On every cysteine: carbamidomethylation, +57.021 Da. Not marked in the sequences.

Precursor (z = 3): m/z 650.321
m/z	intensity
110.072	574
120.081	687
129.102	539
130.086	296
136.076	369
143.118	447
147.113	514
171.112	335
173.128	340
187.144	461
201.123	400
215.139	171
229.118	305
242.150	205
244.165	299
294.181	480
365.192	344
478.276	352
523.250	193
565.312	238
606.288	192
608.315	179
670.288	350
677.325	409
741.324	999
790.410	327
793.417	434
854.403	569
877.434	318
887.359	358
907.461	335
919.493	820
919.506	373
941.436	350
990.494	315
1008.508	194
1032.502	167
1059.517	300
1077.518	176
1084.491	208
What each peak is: 147.113 (y1) | 294.181 (y2) | 523.250 (y4) | 670.288 (y5) | 741.324 (y6) | 854.403 (y7) | 941.436 (y8) | 365.192 (b4) | 478.276 (b5) | 565.312 (b6) | 793.417 (b8) | 907.461 (b9) | 1008.508 (b10) | 129.102 (y1-H2O) | 130.086 (y1-NH3) | 606.288 (y5-CH4SO) | 677.325 (y6-CH4SO) | 790.410 (y7-CH4SO) | 877.434 (y8-CH4SO) | 990.494 (b10-H2O) | 1077.518 (b11-H2O) | 143.118 (int GL-CO) | 171.112 (int GL) | 173.128 (int LS-CO) | 201.123 (int LS) | 229.118 (int ID) | 110.072 (immonium H) | 120.081 (immonium F)
Proposed peptide: GGLHLSIDNTSLAM(+15.99)NDFK
Estimated probability: 0.99
Elemental formula: C83H133N23O29S
Calculated monoisotopic mass: 1947.9360 Da
Backbone bonds with an ion: 12 of 17
Protein match: Keratin, type 1, gene 19d (krt1-19d, Q1LXK0)
Position in protein: 142-159
Protein's organism: Danio rerio
Observed mass: 1947.941 Da
Order taken from the database: G1-H4, I7-D8, N15-D16

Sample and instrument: The sample derives from Danio rerio. Recorded for this sample: material: larval heads. Cleaved with trypsin. Mass spectrometer: Q Exactive. These are deconvoluted peaks, so an ion of higher charge, the precursor included, can appear at its 1+ m/z.